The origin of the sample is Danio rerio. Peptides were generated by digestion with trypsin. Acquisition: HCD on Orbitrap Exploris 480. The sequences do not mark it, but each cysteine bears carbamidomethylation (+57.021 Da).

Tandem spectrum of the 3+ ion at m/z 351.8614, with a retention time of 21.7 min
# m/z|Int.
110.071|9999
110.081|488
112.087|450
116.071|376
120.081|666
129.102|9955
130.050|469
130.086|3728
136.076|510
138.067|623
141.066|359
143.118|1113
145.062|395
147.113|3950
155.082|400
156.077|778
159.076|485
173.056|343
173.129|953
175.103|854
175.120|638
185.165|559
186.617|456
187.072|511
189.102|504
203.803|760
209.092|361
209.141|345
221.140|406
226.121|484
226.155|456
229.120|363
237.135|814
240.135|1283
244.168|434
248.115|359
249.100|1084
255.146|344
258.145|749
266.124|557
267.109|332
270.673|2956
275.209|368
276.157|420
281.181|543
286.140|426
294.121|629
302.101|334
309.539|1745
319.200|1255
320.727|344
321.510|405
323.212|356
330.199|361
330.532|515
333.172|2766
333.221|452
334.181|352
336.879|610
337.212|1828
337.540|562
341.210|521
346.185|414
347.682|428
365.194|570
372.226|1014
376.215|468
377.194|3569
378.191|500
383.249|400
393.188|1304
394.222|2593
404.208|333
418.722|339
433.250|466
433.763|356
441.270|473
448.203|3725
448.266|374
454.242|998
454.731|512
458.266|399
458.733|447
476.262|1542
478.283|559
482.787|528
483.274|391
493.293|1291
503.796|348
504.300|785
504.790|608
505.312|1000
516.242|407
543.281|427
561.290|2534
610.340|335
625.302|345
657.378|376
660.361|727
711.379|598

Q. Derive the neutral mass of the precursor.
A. It comes to 1052.562 Da, via (m/z − 1.00728) × 3.

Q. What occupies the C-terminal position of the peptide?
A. Lysine, written K.

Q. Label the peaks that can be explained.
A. 110.071 [immonium H]; 129.102 [y1-H2O+]; 147.113 [y1+]; 130.086 [y1-NH3+]; 448.203 [y4+]; 377.194 [b3-NH3+]; 333.172 [y3+]; 394.222 [b3+]; 561.290 [y5+]; 476.262 [b4-NH3+]; 493.293 [b4+]; 240.135 [b2-NH3+]; 454.242 [b8++]; 237.135 [internal HV]; 258.145 [y2-H2O+]; 660.361 [y6+]; 120.081 [b2-H2O++]; 365.194 [internal QHV]; 478.283 [internal QHVI]; 266.124 [internal QH]; 454.731 [y8-NH3++]; 187.072 [internal GE]; 189.102 [b3-NH3++]; 159.076 [internal GE-CO]; 376.215 [b3-H2O+]; 543.281 [y5-H2O+]; 286.140 [internal IDG]; 276.157 [y2+]; 346.185 [prec-NH3+++]; 145.062 [internal DG-CO]; 229.120 [internal ID]; 209.141 [internal HV-CO]; 173.056 [internal DG]; 302.101 [internal DGE]

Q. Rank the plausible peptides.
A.
1. KQHVIDGEK (prob. 0.99)

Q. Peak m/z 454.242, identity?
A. m/z 454.242 is assigned as b8++, that is, the first 8 residues (KQHVIDGE), charge 2+.

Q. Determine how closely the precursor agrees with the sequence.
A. The error is +0.9 ppm, given a calculated m/z of 351.8611.

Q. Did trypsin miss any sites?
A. Total missed: 1 (after K1).